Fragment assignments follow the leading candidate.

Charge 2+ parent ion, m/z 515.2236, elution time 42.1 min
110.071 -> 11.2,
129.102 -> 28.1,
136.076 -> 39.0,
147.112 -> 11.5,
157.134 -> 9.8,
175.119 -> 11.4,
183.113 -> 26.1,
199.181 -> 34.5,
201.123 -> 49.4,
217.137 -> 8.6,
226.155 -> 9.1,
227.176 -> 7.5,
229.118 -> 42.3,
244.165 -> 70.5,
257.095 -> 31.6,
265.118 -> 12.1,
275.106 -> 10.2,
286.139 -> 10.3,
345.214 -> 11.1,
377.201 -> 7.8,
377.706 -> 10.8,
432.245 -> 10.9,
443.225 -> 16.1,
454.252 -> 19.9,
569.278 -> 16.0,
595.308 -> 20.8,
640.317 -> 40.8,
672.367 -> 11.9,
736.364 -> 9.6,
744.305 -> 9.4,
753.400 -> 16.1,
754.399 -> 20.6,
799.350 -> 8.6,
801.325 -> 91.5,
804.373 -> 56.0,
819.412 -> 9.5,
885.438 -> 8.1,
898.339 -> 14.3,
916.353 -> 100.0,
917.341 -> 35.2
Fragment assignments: y1 (147.11) | y2 (244.17) | y3 (345.21) | y4 (432.25) | y5 (595.31) | y6 (744.31) | y7 (801.33) | y8 (916.35) | b2 (229.12) | b3 (286.14) | y1-H2O (129.10) | y2-H2O (226.16) | y8-H2O (898.34) | a2 (201.12) | Y immonium (136.08)
Interpretation: LDGC(+45.99)YSTPK
Probability: 99%
Modified residues: methylthio (MMTS) blocking on C4
Calculated monoisotopic mass: 1028.4307 Da
Precursor error: +1.9 ppm
Share of listed intensity explained: 53%
Bond coverage: 8 of 8
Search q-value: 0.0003
Order not fixed by the main ion series: none

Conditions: The sample was obtained from Rattus norvegicus. The sample: strain: BXH6 recombinant inbred; material: liver; genotype: wild type. Digestion protease: trypsin. Which instrument and fragmentation? Orbitrap Exploris 480 and HCD.